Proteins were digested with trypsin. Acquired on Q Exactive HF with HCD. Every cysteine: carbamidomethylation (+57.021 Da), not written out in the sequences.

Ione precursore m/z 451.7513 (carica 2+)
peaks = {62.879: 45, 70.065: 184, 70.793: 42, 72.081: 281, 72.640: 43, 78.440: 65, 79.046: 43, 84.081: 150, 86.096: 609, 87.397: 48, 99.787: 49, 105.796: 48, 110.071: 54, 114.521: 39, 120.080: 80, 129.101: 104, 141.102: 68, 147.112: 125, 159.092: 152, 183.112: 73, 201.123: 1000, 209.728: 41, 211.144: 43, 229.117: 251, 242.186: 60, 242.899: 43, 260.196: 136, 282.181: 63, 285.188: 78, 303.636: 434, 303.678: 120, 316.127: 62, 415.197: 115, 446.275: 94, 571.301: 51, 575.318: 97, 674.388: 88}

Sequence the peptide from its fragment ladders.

The precursor ion (m/z 451.7513, charge 2+) has a neutral mass of 901.488 Da.

y ladder from the C-terminus, baseline water + proton = 19.018:
y1 147.112: +128.094 = K
y2 260.196: +113.084 = L/I
y3 446.275: +186.079 = W
y4 575.318: +129.043 = E
y5 674.388: +99.070 = V
Gap between the last y ion and the whole peptide (MH+): 228.11 = perhaps D + L/I, or E + V, or M + P (order unknown)

So far the sequence reads [228.11]VEWLK, with masses in place of the unread parts. Leu and Ile weigh the same, so both are written L.

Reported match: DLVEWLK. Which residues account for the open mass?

The gap of 228.11 is DL, calculated 228.111.
The peptide's calculated mass is 901.491 Da.

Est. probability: 0.98
Fragment ions: {"immonium V": 72.081, "immonium K-NH3": 84.081, "immonium L/I": 86.096, "y1-H2O": 129.101, "y1": 147.112, "immonium W": 159.092, "a2": 201.123, "b2": 229.117, "y2-H2O": 242.186, "y2": 260.196, "int EW": 316.127, "int VEW": 415.197, "y3": 446.275, "y4": 575.318, "y5": 674.388}